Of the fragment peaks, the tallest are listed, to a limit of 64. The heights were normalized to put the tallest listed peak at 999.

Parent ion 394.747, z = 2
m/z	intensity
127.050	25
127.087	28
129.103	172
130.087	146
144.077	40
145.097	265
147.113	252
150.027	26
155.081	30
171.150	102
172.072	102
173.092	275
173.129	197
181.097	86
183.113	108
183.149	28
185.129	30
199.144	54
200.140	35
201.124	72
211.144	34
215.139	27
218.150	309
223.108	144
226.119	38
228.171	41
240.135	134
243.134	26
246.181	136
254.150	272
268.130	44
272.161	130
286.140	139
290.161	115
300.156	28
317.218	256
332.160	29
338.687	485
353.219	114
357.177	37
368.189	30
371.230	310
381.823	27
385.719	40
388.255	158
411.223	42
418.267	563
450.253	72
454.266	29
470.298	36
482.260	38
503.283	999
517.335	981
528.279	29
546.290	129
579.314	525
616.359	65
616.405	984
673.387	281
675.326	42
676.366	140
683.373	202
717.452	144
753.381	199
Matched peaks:
y(1) +K	147.113
y(2) +V	246.181
y(3) +A	317.218
y(4) +T	418.267
y(5) +V	517.335
y(6) +V	616.405
y(7) +T	717.452
b(2) +AT	173.092
b(3) +V	272.161
b(4) +V	371.230
y(1)-H2O	129.103
y(1)-NH3	130.087
y(2)-H2O	228.171
y(4)-NH3^2	201.124
b(2)-H2O	155.081
b(3)-H2O	254.150
b(4)-H2O	353.219
b(5)-H2O	454.266
a(2)	145.097
int VV-CO	171.150
int VV	199.144
Leading candidate: ATVVTAVK [confident]
Elemental formula: C35H65N9O11
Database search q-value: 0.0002
Precursor neutral mass: 787.479 Da
Residues the ladder does not order: none

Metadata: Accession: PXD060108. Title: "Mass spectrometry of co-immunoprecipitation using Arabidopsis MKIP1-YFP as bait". Sample source (organism): Arabidopsis thaliana. The sample: strain: Col-0; extract: anti-YFP co-immunoprecipitate. Proteins were digested with trypsin. Spectra were acquired on Q Exactive. Peaks come from MaxQuant's processed lists, in which most multiply charged fragments are given as 1+.